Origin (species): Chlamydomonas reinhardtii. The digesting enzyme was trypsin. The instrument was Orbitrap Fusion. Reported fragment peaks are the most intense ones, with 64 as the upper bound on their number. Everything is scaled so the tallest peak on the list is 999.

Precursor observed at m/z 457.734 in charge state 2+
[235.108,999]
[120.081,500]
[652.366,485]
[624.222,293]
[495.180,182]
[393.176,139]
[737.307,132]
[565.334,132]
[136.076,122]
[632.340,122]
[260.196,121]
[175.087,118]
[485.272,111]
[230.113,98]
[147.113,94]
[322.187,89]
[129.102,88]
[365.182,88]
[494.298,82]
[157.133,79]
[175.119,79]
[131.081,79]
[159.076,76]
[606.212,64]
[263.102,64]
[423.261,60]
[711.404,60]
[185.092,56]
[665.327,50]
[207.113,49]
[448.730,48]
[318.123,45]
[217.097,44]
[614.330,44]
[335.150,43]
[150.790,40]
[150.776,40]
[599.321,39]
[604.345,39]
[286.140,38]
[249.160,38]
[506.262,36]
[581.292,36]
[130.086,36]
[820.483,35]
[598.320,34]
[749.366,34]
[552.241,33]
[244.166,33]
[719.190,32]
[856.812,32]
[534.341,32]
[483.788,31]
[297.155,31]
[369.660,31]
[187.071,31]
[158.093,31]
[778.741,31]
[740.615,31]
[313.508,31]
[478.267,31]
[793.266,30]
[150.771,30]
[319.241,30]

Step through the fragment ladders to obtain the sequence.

Neutral precursor mass: 913.453 Da, from m/z 457.734 at charge 2+.

y ions, from the C-terminus, starting at water plus a proton (19.018):
y1 147.113: +128.095 = K
y2 260.196: +113.083 = L/I
y3 423.261: +163.065 = Y
y4 494.298: +71.037 = A
y5 565.334: +71.036 = A
y6 652.366: +87.032 = S
Interval from the last y ion to the full peptide (MH+): 262.09 = a mass that would fit D + F, or M + M

Sequence with mass gaps: <262.09>SAAYLK. L = Leu or Ile.

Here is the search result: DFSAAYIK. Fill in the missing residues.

262.09: DF, 262.095 by calculation
Peptide mass: 913.455 Da (calculated).

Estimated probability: 99%
Peak identities:
147.113 y(1) +K
260.196 y(2) +I
423.261 y(3) +Y
494.298 y(4) +A
565.334 y(5) +A
652.366 y(6) +S
263.102 b(2) +DF
129.102 y(1)-H2O
130.086 y(1)-NH3
235.108 a(2)
448.730 precursor-H2O(2+)
131.081 SA-CO internal
159.076 SA internal
230.113 SAA internal
393.176 SAAY internal
120.081 immonium F
136.076 immonium Y